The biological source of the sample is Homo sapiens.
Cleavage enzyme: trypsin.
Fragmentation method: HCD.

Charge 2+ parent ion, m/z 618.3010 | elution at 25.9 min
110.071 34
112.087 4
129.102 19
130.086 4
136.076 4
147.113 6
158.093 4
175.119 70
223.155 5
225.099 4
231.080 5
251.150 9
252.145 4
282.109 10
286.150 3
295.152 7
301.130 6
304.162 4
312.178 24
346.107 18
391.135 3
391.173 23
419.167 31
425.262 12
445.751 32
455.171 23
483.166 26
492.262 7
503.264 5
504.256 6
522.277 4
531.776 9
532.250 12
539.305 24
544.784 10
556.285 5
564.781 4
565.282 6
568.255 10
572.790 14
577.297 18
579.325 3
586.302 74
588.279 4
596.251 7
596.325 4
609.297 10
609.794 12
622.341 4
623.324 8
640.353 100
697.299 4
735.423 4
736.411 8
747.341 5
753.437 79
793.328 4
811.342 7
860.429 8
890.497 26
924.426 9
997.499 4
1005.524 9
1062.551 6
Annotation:
m/z 175.119: y1 +R
m/z 312.178: y2 +H
m/z 425.262: y3 +L
m/z 539.305: y4 +N
m/z 640.353: y5 +T
m/z 753.437: y6 +L
m/z 890.497: y7 +H
m/z 445.751: y7++
m/z 1005.524: y8 +D
m/z 503.264: y8++
m/z 1062.551: y9 +G
m/z 531.776: y9++
m/z 231.080: b2 +[Acetyl]-MG
m/z 346.107: b3 +D
m/z 483.166: b4 +H
m/z 596.251: b5 +L
m/z 697.299: b6 +T
m/z 811.342: b7 +N
m/z 924.426: b8 +L
m/z 158.093: y1-NH3
m/z 295.152: y2-NH3
m/z 522.277: y4-NH3
m/z 622.341: y5-H2O
m/z 623.324: y5-NH3
m/z 735.423: y6-H2O
m/z 736.411: y6-NH3
m/z 793.328: b7-H2O
m/z 455.171: a4
m/z 568.255: a5
m/z 609.297: p-H2O++
m/z 609.794: p-NH3++
m/z 223.155: int(HL-CO)
m/z 251.150: int(HL)
m/z 110.071: immonium H
m/z 112.087: immonium R-NH3
Assignment: [Acetyl]-MGDHLTNLHR - confident
Modifications: acetylation on the N-terminus
Theoretical neutral mass: 1234.5877 Da
Explained intensity: 67%
Cleavages seen: 9 of 9
Protein match: Ferritin light chain (FTL, P02792)
Observed mass: 1234.587 Da
Order taken from the database: none